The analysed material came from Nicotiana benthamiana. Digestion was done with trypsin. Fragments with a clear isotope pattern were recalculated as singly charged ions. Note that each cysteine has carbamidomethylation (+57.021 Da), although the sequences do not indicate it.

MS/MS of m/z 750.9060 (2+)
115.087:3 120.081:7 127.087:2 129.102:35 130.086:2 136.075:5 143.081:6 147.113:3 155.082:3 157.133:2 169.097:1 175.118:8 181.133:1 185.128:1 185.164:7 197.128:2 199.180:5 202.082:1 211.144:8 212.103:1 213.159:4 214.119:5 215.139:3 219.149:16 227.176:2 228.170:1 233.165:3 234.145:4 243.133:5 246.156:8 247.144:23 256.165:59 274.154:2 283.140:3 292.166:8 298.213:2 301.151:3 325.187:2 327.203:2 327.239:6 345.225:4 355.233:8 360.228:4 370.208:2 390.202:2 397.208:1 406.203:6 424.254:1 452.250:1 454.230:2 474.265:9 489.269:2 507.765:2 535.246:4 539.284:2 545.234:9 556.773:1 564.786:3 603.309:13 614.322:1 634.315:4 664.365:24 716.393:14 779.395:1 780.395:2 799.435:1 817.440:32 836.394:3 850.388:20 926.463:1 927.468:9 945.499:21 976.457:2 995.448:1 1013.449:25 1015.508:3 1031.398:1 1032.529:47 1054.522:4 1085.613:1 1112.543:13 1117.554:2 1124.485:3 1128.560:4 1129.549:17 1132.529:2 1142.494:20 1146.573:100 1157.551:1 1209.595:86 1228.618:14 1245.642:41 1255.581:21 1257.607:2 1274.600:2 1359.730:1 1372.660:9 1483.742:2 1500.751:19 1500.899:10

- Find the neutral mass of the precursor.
  The expression (m/z − 1.00728) × 2 evaluates to 1499.797 Da.

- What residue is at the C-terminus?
  R, arginine.

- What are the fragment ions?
  1146.573: y10+, 256.165: b3+, 1032.529: y9+, 1245.642: y11+, 817.440: y7+, 945.499: y8+, 1129.549: y10-NH3+, 716.393: y6+, 1228.618: y11-NH3+, 603.309: y5+, 474.265: y4+, 246.156: y2+, 355.233: b4+, 175.118: y1+, 185.164: IV-CO internal, 143.081: b2+, 327.239: a4+, 214.119: VN internal, 243.133: LE internal, 345.225: y3+, 213.159: IV internal, 1128.560: y10-H2O+, 115.087: a2+, 215.139: TL internal, 1015.508: y9-NH3+, 564.786: y10-H2O++, 283.140: VNS-H2O internal, 301.151: VNS internal, 327.203: IVN internal, 157.133: AI-CO internal, 539.284: b6-NH3+, 507.765: y9-H2O++, 197.128: TL-H2O internal, 799.435: y7-H2O+, 228.170: a3+, 202.082: NS internal, 452.250: b5-NH3+, 614.322: y11-H2O++, 185.128: AI internal

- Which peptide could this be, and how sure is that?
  {"AAIVNSQTLEEVAR": "confident"}

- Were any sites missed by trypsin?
  Count: 0.

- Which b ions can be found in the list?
  b2, b3 and b4.